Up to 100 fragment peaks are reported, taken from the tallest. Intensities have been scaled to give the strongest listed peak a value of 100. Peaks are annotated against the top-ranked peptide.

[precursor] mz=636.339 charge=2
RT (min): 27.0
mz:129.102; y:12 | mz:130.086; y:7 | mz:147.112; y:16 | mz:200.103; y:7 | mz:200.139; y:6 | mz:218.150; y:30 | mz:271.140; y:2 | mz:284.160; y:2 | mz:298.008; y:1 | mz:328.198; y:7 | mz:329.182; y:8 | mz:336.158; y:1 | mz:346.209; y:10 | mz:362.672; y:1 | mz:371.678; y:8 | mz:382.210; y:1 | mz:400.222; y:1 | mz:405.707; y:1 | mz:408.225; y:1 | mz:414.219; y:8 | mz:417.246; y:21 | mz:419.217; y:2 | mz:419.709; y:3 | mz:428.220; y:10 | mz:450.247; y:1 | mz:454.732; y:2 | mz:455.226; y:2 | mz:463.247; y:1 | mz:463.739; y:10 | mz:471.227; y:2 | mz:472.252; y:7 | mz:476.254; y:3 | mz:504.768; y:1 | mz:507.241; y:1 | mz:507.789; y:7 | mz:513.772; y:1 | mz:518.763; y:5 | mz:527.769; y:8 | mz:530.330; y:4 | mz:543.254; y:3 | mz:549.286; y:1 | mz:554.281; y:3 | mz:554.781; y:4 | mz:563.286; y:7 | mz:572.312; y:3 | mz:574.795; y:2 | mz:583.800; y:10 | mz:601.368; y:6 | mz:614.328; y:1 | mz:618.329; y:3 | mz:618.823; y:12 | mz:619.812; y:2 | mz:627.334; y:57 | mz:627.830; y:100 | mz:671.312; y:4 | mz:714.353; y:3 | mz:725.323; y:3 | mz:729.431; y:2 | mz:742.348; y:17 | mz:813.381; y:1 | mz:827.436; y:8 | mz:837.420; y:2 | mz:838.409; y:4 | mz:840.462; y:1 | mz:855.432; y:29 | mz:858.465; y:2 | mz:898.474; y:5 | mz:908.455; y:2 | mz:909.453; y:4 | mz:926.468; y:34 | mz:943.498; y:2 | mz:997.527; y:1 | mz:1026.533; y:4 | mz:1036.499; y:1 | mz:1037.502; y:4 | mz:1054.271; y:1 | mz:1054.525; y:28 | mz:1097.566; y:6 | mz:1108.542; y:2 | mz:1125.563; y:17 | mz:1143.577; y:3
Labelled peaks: 627.83 -> precursor-NH3^2 | 627.33 -> precursor-H2O^2 | 926.47 -> b8 | 218.15 -> y2 | 855.43 -> b7 | 1054.53 -> b9 | 417.25 -> y4 | 742.35 -> b6 | 1125.56 -> b10 | 147.11 -> y1 | 129.10 -> y1-H2O | 428.22 -> b7^2 | 463.74 -> b8^2 | 346.21 -> y3 | 329.18 -> y3-NH3 | 371.68 -> b6^2 | 527.77 -> b9^2 | 827.44 -> a7 | 563.29 -> b10^2 | 130.09 -> y1-NH3 | 200.10 -> QA internal | 328.20 -> y3-H2O | 507.79 -> y9^2 | 1097.57 -> a10 | 601.37 -> y6 | 200.14 -> y2-H2O | 518.76 -> b9-H2O^2 | 898.47 -> a8 | 530.33 -> y5 | 1037.50 -> b9-NH3 | 671.31 -> b5 | 838.41 -> b7-NH3 | 1026.53 -> a9 | 554.78 -> b10-H2O^2 isotope | 554.28 -> b10-H2O^2 | 419.71 -> b7-NH3^2 | 714.35 -> a6 | 725.32 -> b6-NH3 | 572.31 -> y10^2 | 543.25 -> b4 | 858.47 -> y8 | 455.23 -> b8-NH3^2 | 454.73 -> b8-H2O^2 | 908.46 -> b8-H2O | 1108.54 -> b10-NH3 | 729.43 -> y7 | 271.14 -> AQA internal | 419.22 -> b7-H2O^2 | 837.42 -> b7-H2O | 362.67 -> b6-H2O^2 | 400.22 -> y4-NH3 | 840.46 -> y8-H2O | 336.16 -> b5^2
Possible sequences:
1) QEREQAIAQAK	very strong
PTMs: none; Calculated monoisotopic mass: 1270.6630 Da; Matched intensity: 88%; Backbone bonds with an ion: 10 of 10; Taxon: Enterocloster citroniae; Observed mass: 1270.663 Da; Order taken from the database: none

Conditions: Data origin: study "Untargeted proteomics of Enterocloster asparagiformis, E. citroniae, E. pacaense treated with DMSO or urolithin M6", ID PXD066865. Recorded for this sample: material: cell lysate; treatment: vehicle (DMSO); time: 4 h. Proteins were digested with trypsin. Instrument | Orbitrap Fusion.